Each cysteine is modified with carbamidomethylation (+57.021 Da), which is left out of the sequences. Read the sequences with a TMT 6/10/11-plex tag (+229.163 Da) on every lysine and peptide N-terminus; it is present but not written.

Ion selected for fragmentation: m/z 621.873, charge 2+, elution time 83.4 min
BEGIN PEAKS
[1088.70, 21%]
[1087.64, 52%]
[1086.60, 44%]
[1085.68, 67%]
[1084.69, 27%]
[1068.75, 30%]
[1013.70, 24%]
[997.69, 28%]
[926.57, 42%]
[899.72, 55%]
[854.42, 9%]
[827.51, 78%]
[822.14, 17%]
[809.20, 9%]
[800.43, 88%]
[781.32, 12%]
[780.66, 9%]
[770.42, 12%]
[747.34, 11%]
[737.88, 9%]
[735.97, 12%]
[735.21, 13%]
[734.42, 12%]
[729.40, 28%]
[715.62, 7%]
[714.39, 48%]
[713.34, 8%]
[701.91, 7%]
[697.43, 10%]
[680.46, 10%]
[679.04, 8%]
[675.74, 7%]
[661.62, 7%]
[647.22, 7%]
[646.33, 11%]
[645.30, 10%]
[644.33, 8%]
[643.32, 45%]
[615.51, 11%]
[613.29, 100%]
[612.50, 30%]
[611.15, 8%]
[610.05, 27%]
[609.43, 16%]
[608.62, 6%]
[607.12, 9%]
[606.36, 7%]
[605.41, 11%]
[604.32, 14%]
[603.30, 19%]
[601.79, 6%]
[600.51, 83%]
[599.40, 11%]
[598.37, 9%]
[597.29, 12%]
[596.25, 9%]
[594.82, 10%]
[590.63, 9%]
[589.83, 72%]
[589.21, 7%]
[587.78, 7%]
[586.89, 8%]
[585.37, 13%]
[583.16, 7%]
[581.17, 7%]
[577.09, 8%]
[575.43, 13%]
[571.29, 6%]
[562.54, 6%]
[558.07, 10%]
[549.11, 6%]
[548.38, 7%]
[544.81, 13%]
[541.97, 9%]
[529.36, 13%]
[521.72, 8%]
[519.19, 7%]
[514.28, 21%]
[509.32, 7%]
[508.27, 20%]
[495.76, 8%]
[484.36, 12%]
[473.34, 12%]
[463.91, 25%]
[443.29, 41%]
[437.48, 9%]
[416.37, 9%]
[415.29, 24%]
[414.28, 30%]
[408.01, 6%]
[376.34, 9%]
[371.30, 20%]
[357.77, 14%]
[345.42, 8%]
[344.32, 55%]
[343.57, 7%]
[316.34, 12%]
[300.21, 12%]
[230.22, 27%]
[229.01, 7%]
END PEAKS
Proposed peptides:
  GGADIALVAAR	0.99
Modifications: only the fixed ones; Formula: C51[13C]4H96N15[15N]O16; Intensity explained: 33%; Bond coverage: 8 of 10; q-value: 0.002; Neutral mass: 1241.731 Da; Order not fixed by the main ion series: G1-G2, D4-I5
Labelled peaks:
ion	m/z
y4+	416.37
y5+	529.36
y6+	600.51
y9+	899.72
b2+	344.32
b3+	415.29
b5+	643.32
b6+	714.39
b7+	827.51
b8+	926.57
b9+	997.69
b10+	1068.75
y3-NH3+	300.21
a2+	316.34
precursor-H2O++	613.29
b5+ iso1	644.33

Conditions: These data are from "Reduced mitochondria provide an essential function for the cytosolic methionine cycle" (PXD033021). The sample under study is from Paratrimastix pyriformis. Experimental condition: material: cells; tmt channels: differential centrifugation subcellular fractions (LOPIT). Proteolysis: trypsin. Instrument: Orbitrap Fusion, CID. Fragment masses are of low resolution, good to about 0.5 m/z.